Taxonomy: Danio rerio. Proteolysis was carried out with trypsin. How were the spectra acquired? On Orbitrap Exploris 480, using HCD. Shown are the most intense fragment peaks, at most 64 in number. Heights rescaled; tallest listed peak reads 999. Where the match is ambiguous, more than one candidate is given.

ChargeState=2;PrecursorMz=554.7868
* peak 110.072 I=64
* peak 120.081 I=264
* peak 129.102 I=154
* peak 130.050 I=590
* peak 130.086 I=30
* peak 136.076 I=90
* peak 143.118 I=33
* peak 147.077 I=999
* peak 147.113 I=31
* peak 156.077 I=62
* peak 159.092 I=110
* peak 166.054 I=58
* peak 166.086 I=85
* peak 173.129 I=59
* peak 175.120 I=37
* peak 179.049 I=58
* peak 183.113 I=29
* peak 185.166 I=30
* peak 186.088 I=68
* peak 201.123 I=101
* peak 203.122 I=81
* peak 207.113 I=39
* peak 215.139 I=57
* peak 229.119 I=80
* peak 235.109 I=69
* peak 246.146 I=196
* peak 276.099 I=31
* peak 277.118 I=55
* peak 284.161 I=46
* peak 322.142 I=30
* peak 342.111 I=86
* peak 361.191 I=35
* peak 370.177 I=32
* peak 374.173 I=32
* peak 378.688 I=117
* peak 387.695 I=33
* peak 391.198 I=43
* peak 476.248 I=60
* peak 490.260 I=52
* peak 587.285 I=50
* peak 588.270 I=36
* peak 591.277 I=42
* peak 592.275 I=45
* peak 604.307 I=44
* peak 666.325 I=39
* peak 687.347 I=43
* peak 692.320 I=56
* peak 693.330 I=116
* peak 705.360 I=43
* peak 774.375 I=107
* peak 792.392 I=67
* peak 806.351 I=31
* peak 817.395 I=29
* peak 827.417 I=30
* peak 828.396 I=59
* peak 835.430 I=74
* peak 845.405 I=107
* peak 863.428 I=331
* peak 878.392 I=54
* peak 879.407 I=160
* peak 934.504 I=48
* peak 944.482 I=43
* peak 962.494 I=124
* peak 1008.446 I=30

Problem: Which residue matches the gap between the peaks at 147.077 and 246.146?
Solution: Peak-to-peak difference 99.069; matches valine (V), residue mass 99.068.

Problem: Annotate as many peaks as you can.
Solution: 147.077 = y1 | 246.146 = y2 | 391.198 = b3 | 490.260 = b4 | 604.307 = b5 | 705.360 = b6 | 792.392 = b7 | 863.428 = b8 | 962.494 = b9 | 130.050 = y1-NH3 | 229.119 = y2-NH3 | 374.173 = b3-NH3 | 587.285 = b5-NH3 | 687.347 = b6-H2O | 774.375 = b7-H2O | 387.695 = b7-H2O(2+) | 845.405 = b8-H2O | 944.482 = b9-H2O | 835.430 = a8 | 934.504 = a9 | 120.081 = immonium F

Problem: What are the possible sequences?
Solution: KFDVNTSAVQ (confident)

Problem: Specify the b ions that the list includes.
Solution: b3, b4, b5, b6, b7, b8 and b9.

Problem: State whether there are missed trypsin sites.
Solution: 1, namely after K1.

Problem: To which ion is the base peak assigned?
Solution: m/z 147.077 represents y1, namely the last residue (Q), charge 1+.